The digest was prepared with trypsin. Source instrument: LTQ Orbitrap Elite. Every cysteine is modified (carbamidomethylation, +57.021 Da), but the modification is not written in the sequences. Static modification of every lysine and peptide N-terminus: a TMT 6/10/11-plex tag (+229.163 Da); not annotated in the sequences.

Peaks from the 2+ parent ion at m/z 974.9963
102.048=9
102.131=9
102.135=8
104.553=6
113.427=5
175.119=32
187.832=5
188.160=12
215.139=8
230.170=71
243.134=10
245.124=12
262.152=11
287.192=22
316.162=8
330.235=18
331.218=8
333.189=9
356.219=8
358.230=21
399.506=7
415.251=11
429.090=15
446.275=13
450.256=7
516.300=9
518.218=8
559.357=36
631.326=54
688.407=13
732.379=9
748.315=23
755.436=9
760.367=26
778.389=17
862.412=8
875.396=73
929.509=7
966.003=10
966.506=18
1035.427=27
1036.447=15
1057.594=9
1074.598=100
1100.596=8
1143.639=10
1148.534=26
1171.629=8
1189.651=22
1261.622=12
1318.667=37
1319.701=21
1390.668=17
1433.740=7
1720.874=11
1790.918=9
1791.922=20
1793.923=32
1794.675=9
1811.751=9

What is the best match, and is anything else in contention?
1. GAGTDEN[Deamidated]CLIEILASR: 0.99

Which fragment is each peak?
mz,ion
175.119,y1 +R
262.152,y2 +S
333.189,y3 +A
446.275,y4 +L
559.357,y5 +I
688.407,y6 +E
1074.598,y9 +CLI
1318.667,y11 +EN[Deamidated]
287.192,b1 +G
358.230,b2 +A
415.251,b3 +G
516.300,b4 +T
631.326,b5 +D
760.367,b6 +E
875.396,b7 +N[Deamidated]
1035.427,b8 +C
245.124,y2-NH3
316.162,y3-NH3
330.235,a2
732.379,a6
215.139,int(IE-CO)
243.134,int(IE)
356.219,int(LIE)
230.170,whole tag

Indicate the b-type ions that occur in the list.
b1, b2, b3, b4, b5, b6, b7 and b8.